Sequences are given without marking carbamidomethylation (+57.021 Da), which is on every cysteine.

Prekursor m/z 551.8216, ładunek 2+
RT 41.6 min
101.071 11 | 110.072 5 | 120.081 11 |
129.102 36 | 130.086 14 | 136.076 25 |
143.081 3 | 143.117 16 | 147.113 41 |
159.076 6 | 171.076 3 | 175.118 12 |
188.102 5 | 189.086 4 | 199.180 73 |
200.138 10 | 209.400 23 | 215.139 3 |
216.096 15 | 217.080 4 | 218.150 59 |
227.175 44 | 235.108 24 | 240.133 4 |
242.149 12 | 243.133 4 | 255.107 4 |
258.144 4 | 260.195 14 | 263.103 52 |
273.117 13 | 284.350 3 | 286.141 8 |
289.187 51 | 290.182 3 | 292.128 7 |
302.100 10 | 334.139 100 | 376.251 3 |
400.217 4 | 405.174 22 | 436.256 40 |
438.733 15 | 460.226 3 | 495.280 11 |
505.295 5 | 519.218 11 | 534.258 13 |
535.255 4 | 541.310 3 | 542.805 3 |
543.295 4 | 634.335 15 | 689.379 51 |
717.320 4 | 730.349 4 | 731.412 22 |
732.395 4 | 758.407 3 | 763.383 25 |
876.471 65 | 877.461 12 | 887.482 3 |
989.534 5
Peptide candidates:
* LLLEEEKTK: very high, 99%
Mods: none; Molecular formula: C49H87N11O17; Error: +0.5 ppm; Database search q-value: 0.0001; From protein: Aminotransferase V (BSQ49_04635, A0A3Q8CXD4); Location: 252-260; Organism: Liquorilactobacillus hordei
Interpreted peaks: 147.113 = y1, 376.251 = y3, 505.295 = y4, 634.335 = y5, 763.383 = y6, 876.471 = y7, 438.733 = y7²⁺, 989.534 = y8, 495.280 = y8²⁺, 227.175 = b2, 129.102 = y1-H2O, 130.086 = y1-NH3, 199.180 = a2, 542.805 = parent-H2O²⁺

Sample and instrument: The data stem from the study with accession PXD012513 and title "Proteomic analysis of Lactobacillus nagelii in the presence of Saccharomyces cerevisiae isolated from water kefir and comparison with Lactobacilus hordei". Sample details: organism: Liquorilactobacillus hordei; strain: TMW 1.1822; material: whole culture cells; treatment: none (single culture); time: 10 hour; medium: water kefir medium. Proteolysis: trypsin. These are HCD spectra acquired on Q Exactive HF.